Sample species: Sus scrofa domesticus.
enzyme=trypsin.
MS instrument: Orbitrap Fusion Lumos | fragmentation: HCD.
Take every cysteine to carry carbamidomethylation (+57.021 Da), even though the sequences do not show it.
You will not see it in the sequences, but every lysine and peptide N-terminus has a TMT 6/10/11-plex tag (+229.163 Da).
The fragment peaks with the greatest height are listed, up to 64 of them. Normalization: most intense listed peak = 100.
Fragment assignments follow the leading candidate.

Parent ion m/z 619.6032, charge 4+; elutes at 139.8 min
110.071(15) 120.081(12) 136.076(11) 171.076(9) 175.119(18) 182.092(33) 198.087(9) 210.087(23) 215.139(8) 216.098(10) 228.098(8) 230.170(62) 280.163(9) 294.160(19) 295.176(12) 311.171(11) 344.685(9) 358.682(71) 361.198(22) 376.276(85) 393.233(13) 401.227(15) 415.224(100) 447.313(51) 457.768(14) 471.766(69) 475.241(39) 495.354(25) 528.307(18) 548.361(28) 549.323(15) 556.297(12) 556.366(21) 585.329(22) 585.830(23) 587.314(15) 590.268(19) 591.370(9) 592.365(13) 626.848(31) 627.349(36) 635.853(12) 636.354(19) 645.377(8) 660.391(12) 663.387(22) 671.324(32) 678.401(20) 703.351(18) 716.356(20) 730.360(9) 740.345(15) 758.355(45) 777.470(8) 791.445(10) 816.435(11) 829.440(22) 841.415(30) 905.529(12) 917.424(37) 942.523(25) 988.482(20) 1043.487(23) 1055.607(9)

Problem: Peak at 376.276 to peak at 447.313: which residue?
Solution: That is a gap of 71.037, so it matches alanine (A) (residue mass 71.037).

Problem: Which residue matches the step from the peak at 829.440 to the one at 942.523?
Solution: The match is leucine or isoleucine (L/I): gap 113.083, residue mass 113.084.

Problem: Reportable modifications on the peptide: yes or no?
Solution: No, none.

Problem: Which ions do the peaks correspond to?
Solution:
* 376.28 = y1 +K
* 447.31 = y2 +A
* 548.36 = y3 +T
* 663.39 = y4 +D
* 791.45 = y6 +GA
* 393.23 = b1 +Y
* 587.31 = b3 +GH
* 294.16 = b3 2+
* 716.36 = b4 +E
* 358.68 = b4 2+
* 829.44 = b5 +L
* 415.22 = b5 2+
* 942.52 = b6 +L
* 471.77 = b6 2+
* 1055.61 = b7 +I
* 528.31 = b7 2+
* 585.33 = b8 2+ +N
* 635.85 = b9 2+ +T
* 645.38 = y4-H2O
* 626.85 = b9-H2O 2+
* 198.09 = int(NT-H2O)
* 215.14 = int(TL)
* 216.10 = int(NT)
* 110.07 = imm(H)
* 136.08 = imm(Y)
* 230.17 = tag ion
* 585.83 = b8 2+ M+1
* 627.35 = b9-H2O 2+ M+1

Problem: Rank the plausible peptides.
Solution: YGHELLINTLITSGADTAK, almost certain, 99%

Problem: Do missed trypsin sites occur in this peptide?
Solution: Zero missed sites.